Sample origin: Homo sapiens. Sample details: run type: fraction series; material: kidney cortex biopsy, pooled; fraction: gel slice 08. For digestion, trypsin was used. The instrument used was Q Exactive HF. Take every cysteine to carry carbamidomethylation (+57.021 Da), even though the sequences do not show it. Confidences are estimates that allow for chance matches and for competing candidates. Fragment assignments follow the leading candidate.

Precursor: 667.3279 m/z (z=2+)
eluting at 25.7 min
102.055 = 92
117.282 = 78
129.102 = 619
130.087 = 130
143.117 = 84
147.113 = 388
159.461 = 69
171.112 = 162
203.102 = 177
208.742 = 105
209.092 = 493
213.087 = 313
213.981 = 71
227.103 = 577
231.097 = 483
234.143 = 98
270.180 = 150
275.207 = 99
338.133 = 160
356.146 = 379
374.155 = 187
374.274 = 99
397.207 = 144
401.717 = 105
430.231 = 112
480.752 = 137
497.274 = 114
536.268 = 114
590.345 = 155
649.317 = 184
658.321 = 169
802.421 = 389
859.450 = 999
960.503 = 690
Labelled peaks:
859.450 → y8
960.503 → y9
129.102 → y1-18
227.103 → b2-18
231.097 → internal TE
802.421 → y7
147.113 → y1
356.146 → b3-18
213.087 → internal PD
374.155 → b3
203.102 → internal TE-28
658.321 → precursor-18^2
590.345 → y5
480.752 → y9^2
130.087 → y1-17
536.268 → y10-18^2
430.231 → y8^2
401.717 → y7^2
275.207 → y2
374.274 → y3
102.055 → immonium E
Peptide: (ac)-TTETGPDSEVKK, 0.99
PTMs: acetylation on the N-terminus; Chemical formula: C55H92N14O24; Precursor mass error: +0.3 ppm; Share of listed intensity explained: 77%; Backbone bonds with an ion: 7 of 11; From protein: Band 4.1-like protein 1 (EPB41L1, Q9H4G0); Location: 2-13; Protein's organism: Homo sapiens